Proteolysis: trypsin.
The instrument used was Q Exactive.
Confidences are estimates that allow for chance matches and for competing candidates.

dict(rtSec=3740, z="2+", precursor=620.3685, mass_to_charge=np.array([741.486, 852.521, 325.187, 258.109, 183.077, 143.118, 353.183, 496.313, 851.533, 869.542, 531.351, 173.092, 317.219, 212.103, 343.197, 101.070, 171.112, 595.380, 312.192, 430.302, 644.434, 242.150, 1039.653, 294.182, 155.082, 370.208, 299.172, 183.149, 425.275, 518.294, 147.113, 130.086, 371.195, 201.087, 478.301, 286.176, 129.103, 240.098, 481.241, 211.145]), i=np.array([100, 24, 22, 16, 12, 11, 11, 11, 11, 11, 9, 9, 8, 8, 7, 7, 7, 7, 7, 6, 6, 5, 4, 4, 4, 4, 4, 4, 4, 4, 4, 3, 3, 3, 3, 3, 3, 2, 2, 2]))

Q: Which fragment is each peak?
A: 741.486: y7 | 852.521: y8-17 | 258.109: b3 | 183.077: b2-18 | 143.118: GL-28 internal | 353.183: b4-18 | 496.313: PITIA internal | 851.533: y8-18 | 869.542: y8 | 531.351: y5 | 173.092: a2 | 317.219: y3 | 343.197: a4 | 101.070: imm Q | 171.112: GL internal | 595.380: PITIAV internal | 312.192: PIT internal | 430.302: y4 | 644.434: y6 | 242.150: LQ internal | 1039.653: y10 | 294.182: PIT-18 internal | 370.208: AGLQ internal | 299.172: GLQ internal | 183.149: PI-28 internal | 425.275: PITI internal | 147.113: y1 | 130.086: y1-17 | 371.195: b4 | 201.087: b2 | 286.176: TIA internal | 129.103: y1-18 | 240.098: b3-18 | 481.241: b5-18 | 211.145: PI internal

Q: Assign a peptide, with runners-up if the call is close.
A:
#1 EAGLQPITIAVK: 99%

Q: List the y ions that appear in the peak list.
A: y1, y3, y4, y5, y6, y7, y8 and y10.

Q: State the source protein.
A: Dynein axonemal heavy chain 2 (kl-2, Q5LJP0), residues 2074 to 2085; it is shared, with other genes numbering 1.